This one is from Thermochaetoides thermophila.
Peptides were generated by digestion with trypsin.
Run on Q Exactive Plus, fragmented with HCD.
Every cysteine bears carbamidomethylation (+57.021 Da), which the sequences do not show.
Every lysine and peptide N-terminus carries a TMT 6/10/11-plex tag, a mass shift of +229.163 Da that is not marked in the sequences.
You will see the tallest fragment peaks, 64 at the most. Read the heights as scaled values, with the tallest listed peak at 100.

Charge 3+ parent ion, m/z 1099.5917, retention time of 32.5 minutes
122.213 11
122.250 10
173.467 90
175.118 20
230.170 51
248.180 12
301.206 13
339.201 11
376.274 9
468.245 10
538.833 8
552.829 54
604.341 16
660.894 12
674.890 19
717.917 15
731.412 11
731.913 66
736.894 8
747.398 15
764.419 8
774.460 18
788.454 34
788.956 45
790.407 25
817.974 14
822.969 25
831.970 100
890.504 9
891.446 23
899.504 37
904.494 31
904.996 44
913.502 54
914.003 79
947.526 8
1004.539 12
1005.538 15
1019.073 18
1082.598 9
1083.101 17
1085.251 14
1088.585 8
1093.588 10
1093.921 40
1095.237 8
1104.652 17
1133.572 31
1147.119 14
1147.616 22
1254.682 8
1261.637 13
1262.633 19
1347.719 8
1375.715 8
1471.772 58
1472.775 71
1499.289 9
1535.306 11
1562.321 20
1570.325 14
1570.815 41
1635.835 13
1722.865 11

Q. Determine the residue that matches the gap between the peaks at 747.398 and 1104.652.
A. The gap amounts to 357.254; the matching residue is lysine (K) with a TMT 6/10/11-plex tag at residue mass 357.258.

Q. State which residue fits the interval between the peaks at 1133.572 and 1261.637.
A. Observed 128.065, residue mass 128.059, matched to glutamine (Q).

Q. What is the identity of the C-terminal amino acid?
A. R = arginine.

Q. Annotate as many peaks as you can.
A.
mz,ion
175.12,y1
604.34,y5
790.41,y7
891.45,y8
1004.54,y9
1133.57,y10
1261.64,y11
1471.77,y13
301.21,b1
747.40,b6
1104.65,b7
552.83,b7++
674.89,b9++
731.91,b10++
788.45,b11++
831.97,b12++
913.50,b13++
1082.60,b16++
1147.12,b17++
822.97,b12-H2O++
904.49,b13-H2O++
905.00,b13-NH3++
1093.59,p-H2O+++
1093.92,p-NH3+++
339.20,int PLQ
468.25,int PLQE
230.17,intact tag
788.96,b11++ 13C
914.00,b13++ 13C
1005.54,y9 13C
1083.10,b16++ 13C
1147.62,b17++ 13C
1262.63,y11 13C
1472.78,y13 13C

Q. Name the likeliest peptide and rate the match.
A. AGGGFQKPFNLSYPLQELTGETQLSR
Match confidence: firm, 99%
Other possibilities: none

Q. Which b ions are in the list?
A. b1, b6, b7, b9, b10, b11, b12, b13, b16 and b17.

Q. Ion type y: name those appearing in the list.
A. y1, y5, y7, y8, y9, y10, y11 and y13.

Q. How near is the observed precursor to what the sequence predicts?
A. Error -2.2 ppm vs. calculated m/z 1099.5942.

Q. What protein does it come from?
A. DM2 domain-containing protein (CTHT_0000310, G0RXT4, Chaetomium thermophilum), residues 157 to 182.